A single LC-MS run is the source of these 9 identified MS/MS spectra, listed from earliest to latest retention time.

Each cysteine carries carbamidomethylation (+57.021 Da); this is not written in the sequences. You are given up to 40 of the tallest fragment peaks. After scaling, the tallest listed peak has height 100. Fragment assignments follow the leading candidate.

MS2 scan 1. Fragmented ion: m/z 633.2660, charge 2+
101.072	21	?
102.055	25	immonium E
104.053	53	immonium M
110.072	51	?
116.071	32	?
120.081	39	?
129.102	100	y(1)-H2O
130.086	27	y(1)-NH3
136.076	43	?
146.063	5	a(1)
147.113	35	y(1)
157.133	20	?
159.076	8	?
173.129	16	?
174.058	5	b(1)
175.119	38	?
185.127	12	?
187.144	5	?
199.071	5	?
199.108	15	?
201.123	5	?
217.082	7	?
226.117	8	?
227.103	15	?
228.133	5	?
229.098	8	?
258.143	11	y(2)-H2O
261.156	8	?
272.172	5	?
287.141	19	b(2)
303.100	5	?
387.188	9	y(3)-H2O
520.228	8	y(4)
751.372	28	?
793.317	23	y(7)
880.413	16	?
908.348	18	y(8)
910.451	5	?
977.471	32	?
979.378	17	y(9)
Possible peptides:
1. (+42.01)-MIADGSEDEEK [99%]
Calculated monoisotopic mass: 1264.5129 Da; Neutral mass: 1264.517 Da

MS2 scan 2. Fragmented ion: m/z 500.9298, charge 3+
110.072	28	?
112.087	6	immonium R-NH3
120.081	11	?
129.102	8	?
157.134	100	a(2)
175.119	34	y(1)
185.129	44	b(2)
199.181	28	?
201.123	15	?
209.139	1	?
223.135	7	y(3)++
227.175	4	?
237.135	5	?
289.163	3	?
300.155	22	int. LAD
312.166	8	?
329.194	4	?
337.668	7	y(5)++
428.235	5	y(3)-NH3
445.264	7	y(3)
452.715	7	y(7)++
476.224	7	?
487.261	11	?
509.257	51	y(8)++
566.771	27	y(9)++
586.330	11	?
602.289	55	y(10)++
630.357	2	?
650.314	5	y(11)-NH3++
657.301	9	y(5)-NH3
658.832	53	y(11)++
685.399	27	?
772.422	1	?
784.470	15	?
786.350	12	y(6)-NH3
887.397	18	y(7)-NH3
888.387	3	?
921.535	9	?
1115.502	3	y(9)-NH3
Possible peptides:
1. ALLADLTENDNRR [99%]
Calculated monoisotopic mass: 1499.7692 Da; Neutral mass: 1499.768 Da
Likely interfering peptide: ILQAGVHVVVGTPGR [z=3] - 227.18: b(2), 329.19: y(3), 487.26: y(5), 586.33: y(6), 685.40: y(7), 784.47: y(8)

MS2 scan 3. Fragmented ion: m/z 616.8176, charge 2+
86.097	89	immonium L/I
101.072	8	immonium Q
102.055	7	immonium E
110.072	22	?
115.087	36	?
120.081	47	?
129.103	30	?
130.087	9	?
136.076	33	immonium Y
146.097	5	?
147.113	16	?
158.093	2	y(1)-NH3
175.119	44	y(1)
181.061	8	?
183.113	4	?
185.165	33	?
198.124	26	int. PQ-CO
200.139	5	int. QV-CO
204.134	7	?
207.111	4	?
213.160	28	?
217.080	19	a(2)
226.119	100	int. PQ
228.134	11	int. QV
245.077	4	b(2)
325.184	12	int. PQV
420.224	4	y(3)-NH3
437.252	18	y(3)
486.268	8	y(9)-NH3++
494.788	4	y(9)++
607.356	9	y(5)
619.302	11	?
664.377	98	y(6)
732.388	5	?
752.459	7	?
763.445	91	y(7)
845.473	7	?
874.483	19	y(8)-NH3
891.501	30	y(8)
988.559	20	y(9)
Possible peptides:
1. DEPQVGGIYVR [99%]
Calculated monoisotopic mass: 1231.6197 Da; Neutral mass: 1231.621 Da

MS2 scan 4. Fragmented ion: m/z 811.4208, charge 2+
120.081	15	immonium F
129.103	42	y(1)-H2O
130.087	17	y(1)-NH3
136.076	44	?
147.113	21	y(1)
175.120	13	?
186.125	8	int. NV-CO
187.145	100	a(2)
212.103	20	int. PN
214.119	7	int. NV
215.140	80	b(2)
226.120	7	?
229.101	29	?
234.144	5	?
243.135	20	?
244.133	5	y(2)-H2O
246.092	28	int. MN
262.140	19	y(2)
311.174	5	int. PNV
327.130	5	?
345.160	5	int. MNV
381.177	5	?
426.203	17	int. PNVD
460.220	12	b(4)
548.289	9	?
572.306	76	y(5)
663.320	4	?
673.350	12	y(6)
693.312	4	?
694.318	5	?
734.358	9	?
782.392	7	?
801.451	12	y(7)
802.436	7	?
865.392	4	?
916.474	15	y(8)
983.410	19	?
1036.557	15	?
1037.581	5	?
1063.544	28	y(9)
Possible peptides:
1. TLMNVFDKTPNVDK [90%]
Calculated monoisotopic mass: 1620.8181 Da; Neutral mass: 1620.827 Da

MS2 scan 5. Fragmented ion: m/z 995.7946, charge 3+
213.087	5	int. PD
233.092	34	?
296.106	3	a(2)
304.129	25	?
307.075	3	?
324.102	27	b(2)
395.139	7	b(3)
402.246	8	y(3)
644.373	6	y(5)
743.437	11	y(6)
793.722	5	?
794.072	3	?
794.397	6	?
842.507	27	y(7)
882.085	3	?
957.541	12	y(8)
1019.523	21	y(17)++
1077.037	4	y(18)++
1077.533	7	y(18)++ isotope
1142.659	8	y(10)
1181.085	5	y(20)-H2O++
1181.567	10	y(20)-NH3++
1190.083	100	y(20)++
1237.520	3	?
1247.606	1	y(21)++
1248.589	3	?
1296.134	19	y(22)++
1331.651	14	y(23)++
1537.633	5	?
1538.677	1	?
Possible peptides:
1. YCAPDPEDNFREGYEGKDVVLENLR [99%]
Calculated monoisotopic mass: 2984.3611 Da; Neutral mass: 2984.362 Da

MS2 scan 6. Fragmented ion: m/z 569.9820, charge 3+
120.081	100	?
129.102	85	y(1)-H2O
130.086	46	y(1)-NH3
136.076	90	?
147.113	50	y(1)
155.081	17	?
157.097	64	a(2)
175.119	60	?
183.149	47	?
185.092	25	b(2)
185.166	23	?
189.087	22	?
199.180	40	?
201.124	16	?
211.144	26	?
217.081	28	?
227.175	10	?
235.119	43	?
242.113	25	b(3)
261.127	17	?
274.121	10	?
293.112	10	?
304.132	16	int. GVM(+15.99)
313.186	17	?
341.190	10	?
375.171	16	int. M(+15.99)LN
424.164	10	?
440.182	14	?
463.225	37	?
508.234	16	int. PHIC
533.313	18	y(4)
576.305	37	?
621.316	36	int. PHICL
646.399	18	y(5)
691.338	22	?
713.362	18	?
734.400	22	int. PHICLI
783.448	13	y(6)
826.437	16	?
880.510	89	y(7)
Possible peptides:
1. SPGVM(+15.99)LNIPHICLIK [99%]
Calculated monoisotopic mass: 1706.9212 Da; Neutral mass: 1706.924 Da

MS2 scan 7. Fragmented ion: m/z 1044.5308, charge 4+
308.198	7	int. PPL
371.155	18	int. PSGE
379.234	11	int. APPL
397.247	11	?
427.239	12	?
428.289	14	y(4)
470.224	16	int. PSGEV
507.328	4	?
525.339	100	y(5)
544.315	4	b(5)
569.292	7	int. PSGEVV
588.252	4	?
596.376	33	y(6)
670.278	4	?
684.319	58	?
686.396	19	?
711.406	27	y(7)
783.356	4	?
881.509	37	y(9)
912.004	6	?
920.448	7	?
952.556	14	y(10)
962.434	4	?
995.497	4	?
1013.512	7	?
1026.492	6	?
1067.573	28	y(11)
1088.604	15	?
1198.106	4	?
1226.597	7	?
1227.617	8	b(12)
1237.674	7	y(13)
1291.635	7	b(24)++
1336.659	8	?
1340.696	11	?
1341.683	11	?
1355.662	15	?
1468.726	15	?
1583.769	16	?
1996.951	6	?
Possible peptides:
1. ILVSMPSGEVVDPPYSLKPAEENELDQGLDAGIDAPPLAK [90%]
Calculated monoisotopic mass: 4174.1032 Da; Neutral mass: 4174.094 Da

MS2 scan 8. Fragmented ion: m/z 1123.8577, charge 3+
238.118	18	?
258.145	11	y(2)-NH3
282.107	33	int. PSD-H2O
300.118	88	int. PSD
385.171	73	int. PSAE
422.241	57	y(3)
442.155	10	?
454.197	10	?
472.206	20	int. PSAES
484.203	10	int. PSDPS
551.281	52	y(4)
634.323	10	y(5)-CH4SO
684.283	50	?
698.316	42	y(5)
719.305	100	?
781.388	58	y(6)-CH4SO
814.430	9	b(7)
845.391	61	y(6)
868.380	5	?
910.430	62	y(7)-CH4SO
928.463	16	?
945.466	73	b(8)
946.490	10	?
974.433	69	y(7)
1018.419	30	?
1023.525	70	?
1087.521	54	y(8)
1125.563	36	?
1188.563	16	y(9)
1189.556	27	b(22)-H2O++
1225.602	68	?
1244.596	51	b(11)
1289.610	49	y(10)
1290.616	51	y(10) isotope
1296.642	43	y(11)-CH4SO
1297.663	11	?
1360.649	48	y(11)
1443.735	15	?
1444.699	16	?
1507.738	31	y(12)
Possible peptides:
1. LIKNEESMPSDPSAESFFATTLEFM(+15.99)EFQK [90%]
Calculated monoisotopic mass: 3368.5469 Da; Neutral mass: 3368.551 Da

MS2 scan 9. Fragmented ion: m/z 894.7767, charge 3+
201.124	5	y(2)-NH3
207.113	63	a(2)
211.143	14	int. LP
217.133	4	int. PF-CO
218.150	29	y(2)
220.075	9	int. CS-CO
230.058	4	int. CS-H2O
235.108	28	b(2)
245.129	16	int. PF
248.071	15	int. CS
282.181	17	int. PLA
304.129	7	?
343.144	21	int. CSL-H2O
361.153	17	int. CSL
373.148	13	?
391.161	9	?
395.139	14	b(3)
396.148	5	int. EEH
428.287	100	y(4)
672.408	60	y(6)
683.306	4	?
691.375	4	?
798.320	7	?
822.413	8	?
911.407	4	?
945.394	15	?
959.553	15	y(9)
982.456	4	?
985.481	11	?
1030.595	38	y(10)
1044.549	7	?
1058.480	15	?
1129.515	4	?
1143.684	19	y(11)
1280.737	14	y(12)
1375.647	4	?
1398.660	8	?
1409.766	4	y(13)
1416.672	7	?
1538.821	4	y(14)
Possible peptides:
1. AYCSLFDSSLEEHIASSLPFPLAK [99%]
Calculated monoisotopic mass: 2681.3047 Da; Neutral mass: 2681.308 Da

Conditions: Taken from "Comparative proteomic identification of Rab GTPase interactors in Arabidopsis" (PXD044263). Biological source: Arabidopsis thaliana. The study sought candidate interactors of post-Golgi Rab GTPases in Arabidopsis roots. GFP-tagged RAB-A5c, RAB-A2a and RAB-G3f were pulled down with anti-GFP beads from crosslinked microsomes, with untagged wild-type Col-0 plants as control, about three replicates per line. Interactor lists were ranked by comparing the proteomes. Conditions of this sample: strain: Col-0; material: roots; treatment: naphthyl acetic acid; dose: 5 µM; time: 3 days after treatment (17 days growth); medium: 0.3x Murashige and Skoog, 1% sucrose, liquid; extract: anti-GFP co-immunoprecipitation of crosslinked microsomes. The proteins underwent trypsin digestion. MS/MS acquired on Q Exactive.